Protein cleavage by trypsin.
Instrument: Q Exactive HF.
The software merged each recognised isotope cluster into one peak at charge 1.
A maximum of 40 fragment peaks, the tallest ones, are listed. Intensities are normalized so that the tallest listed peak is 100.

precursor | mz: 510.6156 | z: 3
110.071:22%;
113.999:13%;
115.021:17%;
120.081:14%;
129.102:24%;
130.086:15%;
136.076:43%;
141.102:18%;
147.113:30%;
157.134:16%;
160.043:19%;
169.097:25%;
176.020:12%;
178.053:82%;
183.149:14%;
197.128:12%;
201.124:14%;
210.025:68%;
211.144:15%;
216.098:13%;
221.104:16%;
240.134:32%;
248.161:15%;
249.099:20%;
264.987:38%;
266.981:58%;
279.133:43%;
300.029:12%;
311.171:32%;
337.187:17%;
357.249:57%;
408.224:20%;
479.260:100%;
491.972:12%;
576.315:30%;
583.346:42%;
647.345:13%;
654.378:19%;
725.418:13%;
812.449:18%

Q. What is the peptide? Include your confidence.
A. PAAAPAPAASAAPEPLK
Reliability: 0.99

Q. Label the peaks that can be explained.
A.
b6: 479.260
y3: 357.249
y5: 583.346
b3: 240.134
b4: 311.171
b7: 576.315
y1: 147.113
b2: 169.097
y1-H2O: 129.102
b5: 408.224
y6: 654.378
y8: 812.449
a2: 141.102
internal APAP: 337.187
internal PL: 211.144
y1-NH3: 130.086
internal PL-CO: 183.149
b8: 647.345
y7: 725.418